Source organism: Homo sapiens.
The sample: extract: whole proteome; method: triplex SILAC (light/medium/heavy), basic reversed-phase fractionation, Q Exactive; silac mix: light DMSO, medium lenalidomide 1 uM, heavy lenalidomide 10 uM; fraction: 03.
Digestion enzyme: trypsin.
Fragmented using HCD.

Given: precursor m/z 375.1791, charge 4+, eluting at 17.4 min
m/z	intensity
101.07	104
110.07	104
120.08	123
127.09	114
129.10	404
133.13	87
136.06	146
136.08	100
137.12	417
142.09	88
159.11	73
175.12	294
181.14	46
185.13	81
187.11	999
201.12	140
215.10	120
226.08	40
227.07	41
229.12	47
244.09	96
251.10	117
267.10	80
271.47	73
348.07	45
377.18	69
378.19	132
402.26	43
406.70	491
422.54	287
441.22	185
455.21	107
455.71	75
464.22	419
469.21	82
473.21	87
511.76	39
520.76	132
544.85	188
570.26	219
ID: DVQDLDGGKEHER
Match probability: 0.99
Elemental formula: C60H96N20O25
Calculated monoisotopic mass: 1496.6855 Da
Share of listed intensity explained: 58%
Taxon: Homo sapiens
Neutral mass: 1496.687 Da
Order not shown by the fragments: D1-V2, Q3-D4, G8-K9, H11-E12
Assignments: 101.07 Imm-Q, 110.07 Imm-H, 175.12 y(1), 187.11 a(2), 201.12 int(DL-CO), 215.10 b(2), 229.12 int(DL), 244.09 int(QD), 271.47 y(7)^3, 378.19 y(6)^2, 406.70 y(7)^2, 441.22 y(3), 455.21 y(8)-H2O^2, 455.71 y(8)-NH3^2, 464.22 y(8)^2, 511.76 y(9)-H2O^2, 520.76 y(9)^2, 570.26 y(4)